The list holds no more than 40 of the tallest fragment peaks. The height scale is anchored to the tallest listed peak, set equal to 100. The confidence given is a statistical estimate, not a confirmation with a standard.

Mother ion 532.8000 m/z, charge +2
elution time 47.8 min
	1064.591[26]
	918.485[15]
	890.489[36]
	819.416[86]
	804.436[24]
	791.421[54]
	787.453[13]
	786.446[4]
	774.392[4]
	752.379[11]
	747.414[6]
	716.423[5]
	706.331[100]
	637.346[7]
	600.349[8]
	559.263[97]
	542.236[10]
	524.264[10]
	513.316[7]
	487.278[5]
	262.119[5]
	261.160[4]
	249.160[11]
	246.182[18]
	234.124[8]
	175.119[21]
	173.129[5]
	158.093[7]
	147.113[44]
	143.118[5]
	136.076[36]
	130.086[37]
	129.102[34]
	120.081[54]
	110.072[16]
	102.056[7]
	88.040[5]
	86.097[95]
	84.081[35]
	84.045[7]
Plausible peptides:
* RTWDFLVK [strong, 95%]
Calculated monoisotopic mass: 1063.5815 Da
Matched intensity: 76%
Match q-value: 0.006
Assigned peaks: 706.33 (b5) | 559.26 (b4) | 86.10 (immonium L/I) | 819.42 (b6) | 791.42 (a6) | 120.08 (immonium F) | 147.11 (y1) | 130.09 (y1-NH3) | 890.49 (a7) | 84.08 (immonium K-NH3) | 129.10 (y1-H2O) | 1064.59 (precursor) | 246.18 (y2) | 918.49 (b7) | 542.24 (b4-NH3) | 88.04 (immonium D) | 261.16 (internal FL)

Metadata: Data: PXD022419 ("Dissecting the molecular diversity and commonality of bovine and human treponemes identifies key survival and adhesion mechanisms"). Sample conditions: organism: Treponema phagedenis; material: cell pellet. Enzyme used for proteolysis: trypsin. The measurements were made on Q Exactive.